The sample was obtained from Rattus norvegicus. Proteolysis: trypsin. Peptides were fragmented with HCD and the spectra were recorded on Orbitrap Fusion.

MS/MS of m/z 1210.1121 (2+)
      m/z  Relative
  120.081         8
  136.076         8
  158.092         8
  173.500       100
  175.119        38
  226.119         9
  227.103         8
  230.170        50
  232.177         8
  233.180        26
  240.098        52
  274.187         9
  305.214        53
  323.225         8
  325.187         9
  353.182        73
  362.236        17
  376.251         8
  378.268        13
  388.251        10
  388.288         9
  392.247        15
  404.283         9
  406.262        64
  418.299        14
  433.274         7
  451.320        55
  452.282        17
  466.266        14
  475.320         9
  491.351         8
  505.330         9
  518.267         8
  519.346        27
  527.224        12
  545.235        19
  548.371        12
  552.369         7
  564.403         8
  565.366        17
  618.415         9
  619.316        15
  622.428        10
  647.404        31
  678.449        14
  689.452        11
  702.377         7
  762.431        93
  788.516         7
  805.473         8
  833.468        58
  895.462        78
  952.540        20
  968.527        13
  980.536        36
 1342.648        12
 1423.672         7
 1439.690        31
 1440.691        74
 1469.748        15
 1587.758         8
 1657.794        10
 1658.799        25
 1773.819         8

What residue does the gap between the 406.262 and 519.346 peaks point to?
Here the gap is 113.084, a match for leucine or isoleucine (L/I) with its residue mass of 113.084.

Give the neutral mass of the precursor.
Taking the proton mass 1.00728 off the m/z and then multiplying by 2 gives 2418.210 Da.

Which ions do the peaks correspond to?
175.119 -> y1; 518.267 -> y4; 619.316 -> y5; 895.462 -> y7; 1342.648 -> y12; 1439.690 -> y13; 1657.794 -> y15; 406.262 -> b1; 519.346 -> b2; 647.404 -> b3; 762.431 -> b4; 833.468 -> b5; 980.536 -> b6; 158.092 -> y1-NH3; 378.268 -> a1; 491.351 -> a2; 805.473 -> a5; 952.540 -> a6; 226.119 -> internal-PGA; 545.235 -> internal-PGAFGD; 120.081 -> immonium F; 136.076 -> immonium Y; 305.214 -> whole tag

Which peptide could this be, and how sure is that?
[+304.2071]-TLQDAFPGAFGDLYTQNTR
P(correct): 99%